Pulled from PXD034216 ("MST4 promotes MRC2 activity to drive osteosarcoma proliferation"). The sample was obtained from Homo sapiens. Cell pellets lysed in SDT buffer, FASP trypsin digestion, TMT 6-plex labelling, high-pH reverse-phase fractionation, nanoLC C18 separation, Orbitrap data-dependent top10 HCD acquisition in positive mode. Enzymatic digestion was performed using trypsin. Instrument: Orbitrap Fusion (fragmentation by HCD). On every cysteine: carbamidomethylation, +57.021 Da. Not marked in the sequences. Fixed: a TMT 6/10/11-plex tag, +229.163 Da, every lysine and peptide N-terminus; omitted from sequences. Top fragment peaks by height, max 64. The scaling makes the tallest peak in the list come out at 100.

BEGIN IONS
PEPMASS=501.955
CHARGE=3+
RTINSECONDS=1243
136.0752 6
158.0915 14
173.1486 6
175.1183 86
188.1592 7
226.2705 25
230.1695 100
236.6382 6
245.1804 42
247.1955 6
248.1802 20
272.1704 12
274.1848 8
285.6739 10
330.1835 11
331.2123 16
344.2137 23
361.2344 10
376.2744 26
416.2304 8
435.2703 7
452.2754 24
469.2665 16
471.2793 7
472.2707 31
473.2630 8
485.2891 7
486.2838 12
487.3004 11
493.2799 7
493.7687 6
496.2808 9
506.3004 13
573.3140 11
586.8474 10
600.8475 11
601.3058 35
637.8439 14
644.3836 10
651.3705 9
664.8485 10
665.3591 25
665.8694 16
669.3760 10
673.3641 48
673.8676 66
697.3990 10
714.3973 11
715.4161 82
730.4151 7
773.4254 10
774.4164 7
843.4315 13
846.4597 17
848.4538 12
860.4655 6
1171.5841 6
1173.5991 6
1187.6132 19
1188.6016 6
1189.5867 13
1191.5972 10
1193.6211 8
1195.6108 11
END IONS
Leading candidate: NQELEKER (99%)
Modified residues: only the fixed ones
Formula: C58[13C]8H112N16[15N]2O21
Explained intensity: 36%
Bonds covered: 7 of 7
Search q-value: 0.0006
Measured neutral mass: 1502.843 Da
Order taken from the database: none
Peak annotations: y1-NH3 (158.0915), y1 (175.1183), whole tag (230.1695), y3²⁺ (331.2123), b1 (344.2137), y5²⁺ (452.2754), b2 (472.2707), p-NH3³⁺ (496.2808), a3 (573.3140), b6²⁺ (600.8475), b3 (601.3058), y3-NH3 (644.3836), b4 (714.3973), y4-NH3 (773.4254), b5 (843.4315)